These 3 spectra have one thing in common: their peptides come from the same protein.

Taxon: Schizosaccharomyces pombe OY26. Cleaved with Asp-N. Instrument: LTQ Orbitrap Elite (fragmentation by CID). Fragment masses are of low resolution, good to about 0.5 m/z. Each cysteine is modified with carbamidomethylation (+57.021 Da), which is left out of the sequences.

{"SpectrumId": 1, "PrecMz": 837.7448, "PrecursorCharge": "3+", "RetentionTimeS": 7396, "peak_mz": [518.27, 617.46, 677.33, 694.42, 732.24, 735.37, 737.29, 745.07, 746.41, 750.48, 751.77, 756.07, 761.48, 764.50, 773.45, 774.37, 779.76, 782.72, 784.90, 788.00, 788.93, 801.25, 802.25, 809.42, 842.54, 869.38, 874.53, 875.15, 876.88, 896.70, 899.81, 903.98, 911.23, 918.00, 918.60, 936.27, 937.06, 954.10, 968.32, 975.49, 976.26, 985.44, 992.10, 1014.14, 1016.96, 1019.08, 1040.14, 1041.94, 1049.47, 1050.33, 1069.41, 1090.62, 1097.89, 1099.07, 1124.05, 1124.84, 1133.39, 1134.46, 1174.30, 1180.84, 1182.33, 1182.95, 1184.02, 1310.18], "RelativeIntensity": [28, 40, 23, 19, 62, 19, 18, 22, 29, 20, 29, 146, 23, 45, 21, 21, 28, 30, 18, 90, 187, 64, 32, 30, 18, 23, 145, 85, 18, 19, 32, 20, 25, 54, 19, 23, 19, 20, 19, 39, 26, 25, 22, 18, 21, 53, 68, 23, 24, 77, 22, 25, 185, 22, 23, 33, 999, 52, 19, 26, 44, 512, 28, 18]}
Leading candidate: DIYLKAYSIIEKYFSDEDAVE
Confidence: high, 99%
Assignments: 677.33 [y6+]; 756.07 [b19+++ or y19-H2O+++]; 788.93 [b20+++]; 874.53 [b14++]; 911.23 [y8+]; 918.00 [b15++]; 975.49 [b16++]; 1040.14 [b17++]; 1097.89 [b18++]; 1133.39 [b19++]; 1180.84 [b10+]; 1182.95 [b20++]

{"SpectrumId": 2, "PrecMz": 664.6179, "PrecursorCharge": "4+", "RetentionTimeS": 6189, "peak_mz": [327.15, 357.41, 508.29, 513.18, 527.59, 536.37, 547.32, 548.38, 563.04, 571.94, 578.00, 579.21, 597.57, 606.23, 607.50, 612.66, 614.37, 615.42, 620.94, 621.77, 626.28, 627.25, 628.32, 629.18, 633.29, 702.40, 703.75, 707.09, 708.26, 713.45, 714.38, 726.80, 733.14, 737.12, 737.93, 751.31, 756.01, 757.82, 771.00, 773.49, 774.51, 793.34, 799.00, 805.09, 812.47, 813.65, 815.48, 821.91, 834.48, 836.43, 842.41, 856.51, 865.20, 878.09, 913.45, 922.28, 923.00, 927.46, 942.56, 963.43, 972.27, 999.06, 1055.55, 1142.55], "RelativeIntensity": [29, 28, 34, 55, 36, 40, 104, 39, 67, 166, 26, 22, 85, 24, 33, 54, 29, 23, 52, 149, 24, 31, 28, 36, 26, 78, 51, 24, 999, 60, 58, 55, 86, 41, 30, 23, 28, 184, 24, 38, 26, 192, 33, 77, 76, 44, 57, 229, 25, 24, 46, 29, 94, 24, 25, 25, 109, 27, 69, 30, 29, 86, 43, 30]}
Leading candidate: DQTRIVVDSGAVPRFIQLLSSPEK
Confidence: high, 99%
Assignments: 327.15 [b3-H2O+]; 547.32 [y5+]; 548.38 [y5+ isotope]; 571.94 [b11++]; 614.37 [b5+]; 621.77 [b12++]; 708.26 [y12++]; 713.45 [b6+]; 733.14 [b20+++]; 757.82 [y13++]; 773.49 [y7+]; 793.34 [y14++]; 821.91 [y15++ or b15++]; 865.20 [y16++]; 878.09 [b16++]; 923.00 [y17++]; 927.46 [b8+]

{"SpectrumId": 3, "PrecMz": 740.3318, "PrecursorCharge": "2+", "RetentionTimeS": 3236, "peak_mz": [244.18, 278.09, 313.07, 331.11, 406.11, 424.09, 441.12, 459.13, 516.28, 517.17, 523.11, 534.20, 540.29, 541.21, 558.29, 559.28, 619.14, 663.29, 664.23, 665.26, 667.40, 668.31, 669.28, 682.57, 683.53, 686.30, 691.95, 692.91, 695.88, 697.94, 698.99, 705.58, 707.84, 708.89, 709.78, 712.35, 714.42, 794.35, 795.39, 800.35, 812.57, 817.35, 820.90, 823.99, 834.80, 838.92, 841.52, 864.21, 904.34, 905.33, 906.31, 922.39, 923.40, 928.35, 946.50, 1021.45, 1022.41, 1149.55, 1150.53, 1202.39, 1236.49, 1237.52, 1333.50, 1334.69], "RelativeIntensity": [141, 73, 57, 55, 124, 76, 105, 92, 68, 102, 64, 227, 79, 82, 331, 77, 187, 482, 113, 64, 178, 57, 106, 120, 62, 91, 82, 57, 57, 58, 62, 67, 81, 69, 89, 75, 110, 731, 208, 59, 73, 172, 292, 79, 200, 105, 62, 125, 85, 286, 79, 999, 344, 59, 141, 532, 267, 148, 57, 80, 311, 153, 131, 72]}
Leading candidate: DQSQVQMEQQMK
Confidence: high, 99%
Assignments: 244.18 [b2+]; 278.09 [y2+]; 313.07 [b3-H2O+]; 331.11 [b3+]; 406.11 [y3+]; 441.12 [b4-H2O+]; 459.13 [b4+]; 516.28 [y4-H2O+]; 517.17 [y4-NH3+]; 534.20 [y4+]; 540.29 [b5-H2O+]; 541.21 [b5-NH3+]; 558.29 [b5+]; 559.28 [b5+ isotope]; 663.29 [y5+]; 664.23 [y5+ isotope]; 669.28 [b6-NH3+]; 686.30 [b6+]; 794.35 [y6+]; 795.39 [y6+ isotope]; 800.35 [b7-NH3+]; 817.35 [b7+]; 904.34 [y7-H2O+]; 905.33 [y7-NH3+]; 906.31 [y7-NH3+ isotope]; 922.39 [y7+]; 923.40 [y7+ isotope]; 928.35 [b8-H2O+]; 946.50 [b8+]; 1021.45 [y8+]; 1022.41 [y8+ isotope]; 1149.55 [y9+]; 1150.53 [y9+ isotope]; 1202.39 [b10+]; 1236.49 [y10+]; 1237.52 [y10+ isotope]; 1333.50 [b11+]; 1334.69 [b11+ isotope]

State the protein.
Importin subunit alpha-2 (imp1, O94374).

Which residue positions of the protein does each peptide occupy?
DQSQVQMEQQMK (65-76), DQTRIVVDSGAVPRFIQLLSSPEK (153-176), DIYLKAYSIIEKYFSDEDAVE (487-507).

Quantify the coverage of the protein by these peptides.
57 of 539 residues (11%).